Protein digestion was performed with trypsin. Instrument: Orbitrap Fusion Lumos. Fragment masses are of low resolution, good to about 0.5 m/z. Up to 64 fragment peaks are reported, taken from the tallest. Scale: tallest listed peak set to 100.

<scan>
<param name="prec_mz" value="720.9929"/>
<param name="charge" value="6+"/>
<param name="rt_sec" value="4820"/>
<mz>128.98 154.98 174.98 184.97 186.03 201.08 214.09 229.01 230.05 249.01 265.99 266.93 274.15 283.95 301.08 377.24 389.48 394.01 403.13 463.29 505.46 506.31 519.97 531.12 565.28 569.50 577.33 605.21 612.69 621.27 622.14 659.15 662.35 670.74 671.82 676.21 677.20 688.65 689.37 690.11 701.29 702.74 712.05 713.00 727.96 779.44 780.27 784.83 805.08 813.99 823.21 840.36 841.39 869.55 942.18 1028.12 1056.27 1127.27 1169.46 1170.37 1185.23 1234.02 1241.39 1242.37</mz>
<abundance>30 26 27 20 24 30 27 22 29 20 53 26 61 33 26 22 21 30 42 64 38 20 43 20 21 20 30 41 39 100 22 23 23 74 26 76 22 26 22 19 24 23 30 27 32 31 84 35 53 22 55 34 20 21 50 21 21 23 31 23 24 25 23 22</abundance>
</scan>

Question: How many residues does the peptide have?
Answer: The peptide is 37 residues long.

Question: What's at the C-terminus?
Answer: R, arginine.

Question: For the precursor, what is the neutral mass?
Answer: Multiplying (m/z − 1.00728) by 6 gives a neutral mass of 4319.914 Da.

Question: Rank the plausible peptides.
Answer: HQQHKHEIDSYDDRFQSADETGQDLVNANHEASDEVR
Conf.: 99%

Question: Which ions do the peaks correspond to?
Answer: y1 = 174.98 | b2-NH3 = 249.01 | b2 = 265.99 | y2 = 274.15 | b3 = 394.01 | y3 = 403.13 | b7++ = 463.29 | b8++ = 519.97 | b4 = 531.12 | b9++ = 577.33 | y5 = 605.21 | y11++ or b10++ = 621.27 | b5 or y6-NH3 = 659.15 | y12++ = 670.74 | y6 = 676.21 | y6 M+1 = 677.20 | b11++ = 702.74 | b19+++ = 780.27 | y14++ = 784.83 | y7 = 805.08 | b20+++ = 823.21 | y8 = 942.18 | y9 = 1056.27 | y10 or b29+++ = 1127.27 | b19++ = 1169.46 | b20++ = 1234.02 | y11 = 1241.39 | y11 M+1 = 1242.37

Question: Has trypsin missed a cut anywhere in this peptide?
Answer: 2: after K5 and R14.